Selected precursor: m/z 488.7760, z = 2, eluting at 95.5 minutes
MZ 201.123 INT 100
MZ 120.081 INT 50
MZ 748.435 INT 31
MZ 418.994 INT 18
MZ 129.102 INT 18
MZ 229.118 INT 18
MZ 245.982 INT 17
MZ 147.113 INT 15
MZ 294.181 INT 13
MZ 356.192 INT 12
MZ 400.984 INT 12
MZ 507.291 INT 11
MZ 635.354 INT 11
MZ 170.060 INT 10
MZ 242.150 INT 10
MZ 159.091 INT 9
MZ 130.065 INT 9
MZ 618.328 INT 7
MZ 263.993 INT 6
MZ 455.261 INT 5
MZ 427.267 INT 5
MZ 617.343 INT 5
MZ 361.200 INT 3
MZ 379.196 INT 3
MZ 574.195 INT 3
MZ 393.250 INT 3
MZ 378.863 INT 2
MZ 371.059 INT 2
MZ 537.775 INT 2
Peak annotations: 147.113 -> y1 +K | 294.181 -> y2 +F | 393.250 -> y3 +V | 507.291 -> y4 +N | 635.354 -> y5 +Q | 748.435 -> y6 +L | 229.118 -> b2 +DI | 129.102 -> y1-H2O | 618.328 -> y5-NH3 | 201.123 -> a2 | 242.150 -> internal LQ | 356.192 -> internal LQN | 455.261 -> internal LQNV | 120.081 -> imm(F)
Peptide: DILQNVFK
Conf.: secure, 99%
Other possibilities: none
Mods: none
Chemical formula: C45H73N11O13
Theoretical neutral mass: 975.5389 Da
Error: -1.5 ppm
Protein: ATP-dependent DNA helicase Q1 (RECQL, P46063)
Species: Homo sapiens
Residues the ladder does not order: D1-I2

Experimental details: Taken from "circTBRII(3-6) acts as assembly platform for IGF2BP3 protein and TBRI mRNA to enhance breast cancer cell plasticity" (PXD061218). Organism of origin: Homo sapiens. Experimental condition: strain: MDA-MB-231; material: cell lysate; extract: RNA pull-down with biotinylated antisense probe, on-bead tryptic digest. Protease: trypsin. Instrument: Orbitrap Exploris 480; fragmentation: HCD.